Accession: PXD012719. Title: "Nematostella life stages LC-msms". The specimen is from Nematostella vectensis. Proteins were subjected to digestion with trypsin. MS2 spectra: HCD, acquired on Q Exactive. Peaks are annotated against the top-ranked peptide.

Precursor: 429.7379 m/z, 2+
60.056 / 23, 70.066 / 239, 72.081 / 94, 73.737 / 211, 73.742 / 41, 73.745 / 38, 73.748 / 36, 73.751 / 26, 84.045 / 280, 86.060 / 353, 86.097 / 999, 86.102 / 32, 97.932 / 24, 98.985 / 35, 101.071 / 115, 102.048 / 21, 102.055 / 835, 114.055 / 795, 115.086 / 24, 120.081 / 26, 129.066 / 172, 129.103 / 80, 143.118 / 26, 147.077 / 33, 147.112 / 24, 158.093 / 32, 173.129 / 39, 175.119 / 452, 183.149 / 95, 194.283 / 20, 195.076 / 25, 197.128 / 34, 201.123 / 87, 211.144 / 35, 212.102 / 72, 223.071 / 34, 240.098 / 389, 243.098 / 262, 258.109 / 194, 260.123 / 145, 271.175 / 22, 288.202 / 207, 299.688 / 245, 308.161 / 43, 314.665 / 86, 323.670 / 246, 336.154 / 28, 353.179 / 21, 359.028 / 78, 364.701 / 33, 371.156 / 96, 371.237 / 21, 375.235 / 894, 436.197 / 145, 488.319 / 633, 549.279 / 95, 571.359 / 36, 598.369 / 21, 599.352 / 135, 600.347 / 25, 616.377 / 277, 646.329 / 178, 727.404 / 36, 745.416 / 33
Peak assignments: 84.045 (imm. E-H2O) | 86.060 (a1) | 86.097 (imm. L/I) | 101.071 (imm. Q) | 102.055 (imm. E) | 114.055 (b1) | 158.093 (y1-NH3) | 173.129 (int. LS-CO) | 175.119 (y1) | 201.123 (int. LS) | 240.098 (int. EQ-H2O) | 243.098 (b2) | 258.109 (int. EQ) | 271.175 (y2-NH3) | 288.202 (y2) | 299.688 (y5-H2O^2+) | 364.701 (y6-NH3^2+) | 371.156 (b3) | 375.235 (y3) | 488.319 (y4) | 598.369 (y5-H2O) | 599.352 (y5-NH3) | 616.377 (y5) | 727.404 (y6-H2O) | 745.416 (y6)
Peptide candidates:
  [Acetyl]-AEQLSLR 99%
Molecular formula: C36H63N11O13; Monoisotopic mass: 857.4607 Da; Matched intensity: 74%; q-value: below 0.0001; Species: Nematostella vectensis; Neutral mass: 857.461 Da